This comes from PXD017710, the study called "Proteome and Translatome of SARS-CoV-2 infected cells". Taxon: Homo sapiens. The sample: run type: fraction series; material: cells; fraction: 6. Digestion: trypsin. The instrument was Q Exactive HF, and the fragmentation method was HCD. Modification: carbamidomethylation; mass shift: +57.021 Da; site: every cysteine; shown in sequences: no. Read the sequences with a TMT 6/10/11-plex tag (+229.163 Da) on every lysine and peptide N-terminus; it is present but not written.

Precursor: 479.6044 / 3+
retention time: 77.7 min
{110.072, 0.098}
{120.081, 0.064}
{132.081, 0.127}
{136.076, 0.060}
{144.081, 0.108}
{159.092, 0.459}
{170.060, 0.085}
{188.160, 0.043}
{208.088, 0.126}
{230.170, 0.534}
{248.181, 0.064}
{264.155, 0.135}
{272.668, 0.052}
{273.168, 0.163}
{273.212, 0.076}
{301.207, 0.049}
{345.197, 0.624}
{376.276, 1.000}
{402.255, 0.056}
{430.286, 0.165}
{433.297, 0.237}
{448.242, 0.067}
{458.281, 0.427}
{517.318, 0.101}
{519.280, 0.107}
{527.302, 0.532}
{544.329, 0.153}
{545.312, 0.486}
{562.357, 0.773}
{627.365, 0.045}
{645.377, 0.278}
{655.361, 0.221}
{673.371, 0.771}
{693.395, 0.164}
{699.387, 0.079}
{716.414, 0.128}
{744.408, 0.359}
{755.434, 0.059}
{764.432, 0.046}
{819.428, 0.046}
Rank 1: DLSQAMWK [0.99]
Modified residues: only the fixed ones
Monoisotopic mass: 1435.7899 Da
Precursor mass error: +1.0 ppm
Bonds covered: 7 of 7
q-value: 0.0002
Protein's organism: Homo sapiens
Neutral mass: 1435.791 Da
Stretches of unproven order: none
Interpreted peaks: 376.276: y1, 562.357: y2, 693.395: y3, 764.432: y4, 345.197: b1, 458.281: b2, 545.312: b3, 673.371: b4, 744.408: b5, 273.168: y2-NH3(2+), 527.302: b3-H2O, 655.361: b4-H2O, 430.286: a2, 517.318: a3, 645.377: a4, 716.414: a5, 159.092: immonium W, 230.170: tag ion